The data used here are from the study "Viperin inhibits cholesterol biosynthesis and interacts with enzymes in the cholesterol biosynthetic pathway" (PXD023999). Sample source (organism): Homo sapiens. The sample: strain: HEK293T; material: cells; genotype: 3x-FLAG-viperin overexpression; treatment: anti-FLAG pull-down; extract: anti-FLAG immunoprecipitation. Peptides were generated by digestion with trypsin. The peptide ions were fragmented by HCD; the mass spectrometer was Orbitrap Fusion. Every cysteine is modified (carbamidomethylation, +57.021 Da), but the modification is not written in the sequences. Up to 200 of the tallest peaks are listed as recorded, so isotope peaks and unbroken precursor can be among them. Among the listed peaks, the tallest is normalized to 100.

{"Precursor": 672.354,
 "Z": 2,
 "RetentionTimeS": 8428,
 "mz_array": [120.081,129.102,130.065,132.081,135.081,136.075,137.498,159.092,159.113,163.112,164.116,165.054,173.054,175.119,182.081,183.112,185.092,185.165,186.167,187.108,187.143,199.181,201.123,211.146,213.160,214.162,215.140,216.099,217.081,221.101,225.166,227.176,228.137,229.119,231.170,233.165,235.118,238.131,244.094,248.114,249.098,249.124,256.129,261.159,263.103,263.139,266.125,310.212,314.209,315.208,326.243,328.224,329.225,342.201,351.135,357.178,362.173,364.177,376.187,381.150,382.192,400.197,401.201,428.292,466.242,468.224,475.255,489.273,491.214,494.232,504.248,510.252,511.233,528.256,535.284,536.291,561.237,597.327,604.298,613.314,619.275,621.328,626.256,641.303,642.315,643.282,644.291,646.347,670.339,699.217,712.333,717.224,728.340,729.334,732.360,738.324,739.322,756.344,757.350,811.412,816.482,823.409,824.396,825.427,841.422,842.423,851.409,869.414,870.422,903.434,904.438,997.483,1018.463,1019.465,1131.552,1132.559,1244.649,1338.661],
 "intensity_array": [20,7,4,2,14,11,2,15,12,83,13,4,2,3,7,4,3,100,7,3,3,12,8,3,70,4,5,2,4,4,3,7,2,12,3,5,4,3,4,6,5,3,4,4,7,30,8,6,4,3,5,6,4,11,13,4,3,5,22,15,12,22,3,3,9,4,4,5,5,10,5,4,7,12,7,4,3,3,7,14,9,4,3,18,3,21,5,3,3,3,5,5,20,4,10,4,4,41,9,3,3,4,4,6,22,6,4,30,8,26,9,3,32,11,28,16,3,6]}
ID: VLLDFLDQHPF (prob. 0.99)
Mods: none
Formula: C65H94N14O17
Calculated mass: 1342.6921 Da
Explained intensity: 43%
Backbone bonds with an ion: 7 of 10
Protein: Importin-11 (IPO11, Q9UI26)
Precursor neutral mass: 1342.693 Da
Specificity: one end was not made by the enzyme
Order not shown by the fragments: V1-L2, F5-L6, P10-F11
Labelled peaks: [(120.08, "F immonium"), (185.17, "a2"), (186.17, "a2 13C"), (213.16, "b2"), (214.16, "b2 13C"), (263.14, "y2"), (326.24, "b3"), (342.20, "internal-LLD"), (357.18, "internal-LDQ"), (376.19, "internal-LDF"), (381.15, "internal-DQH"), (400.20, "y3"), (401.20, "y3 13C"), (489.27, "internal-LLDF"), (491.21, "internal-DFLD"), (494.23, "internal-LDQH"), (504.25, "internal-FLDQ"), (511.23, "y4-NH3"), (528.26, "y4"), (626.26, "y5-NH3"), (643.28, "y5"), (644.29, "y5 13C"), (903.43, "y7"), (904.44, "y7 13C"), (1018.46, "y8"), (1019.47, "y8 13C"), (1131.55, "y9"), (1132.56, "y9 13C")]